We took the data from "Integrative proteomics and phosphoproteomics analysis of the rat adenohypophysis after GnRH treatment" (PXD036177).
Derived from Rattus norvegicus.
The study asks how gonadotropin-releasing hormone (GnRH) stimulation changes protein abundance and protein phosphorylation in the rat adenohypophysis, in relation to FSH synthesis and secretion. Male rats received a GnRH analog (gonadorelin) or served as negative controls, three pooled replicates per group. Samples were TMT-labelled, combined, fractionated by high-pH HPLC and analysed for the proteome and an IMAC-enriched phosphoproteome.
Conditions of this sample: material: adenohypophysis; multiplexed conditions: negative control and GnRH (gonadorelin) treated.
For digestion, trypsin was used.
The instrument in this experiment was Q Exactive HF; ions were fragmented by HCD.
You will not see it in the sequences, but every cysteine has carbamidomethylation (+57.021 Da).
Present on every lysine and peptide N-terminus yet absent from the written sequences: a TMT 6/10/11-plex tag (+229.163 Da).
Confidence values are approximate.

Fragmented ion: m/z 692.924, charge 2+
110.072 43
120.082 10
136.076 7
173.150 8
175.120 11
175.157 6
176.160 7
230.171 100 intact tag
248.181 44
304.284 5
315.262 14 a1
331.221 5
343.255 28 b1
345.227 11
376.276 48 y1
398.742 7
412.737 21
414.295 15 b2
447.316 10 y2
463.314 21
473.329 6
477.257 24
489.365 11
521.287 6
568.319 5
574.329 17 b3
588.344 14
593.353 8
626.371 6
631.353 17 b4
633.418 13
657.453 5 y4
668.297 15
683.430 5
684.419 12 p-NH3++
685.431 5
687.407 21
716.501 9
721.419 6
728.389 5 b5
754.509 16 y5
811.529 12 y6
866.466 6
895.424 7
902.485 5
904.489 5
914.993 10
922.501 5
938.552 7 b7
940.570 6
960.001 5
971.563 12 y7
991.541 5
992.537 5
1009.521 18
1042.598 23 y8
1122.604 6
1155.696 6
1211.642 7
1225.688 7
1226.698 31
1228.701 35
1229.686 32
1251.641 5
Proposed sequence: IACGPPLAK
How sure: 99%
Measured neutral mass: 1383.833 Da; Order not shown by the fragments: P6-L7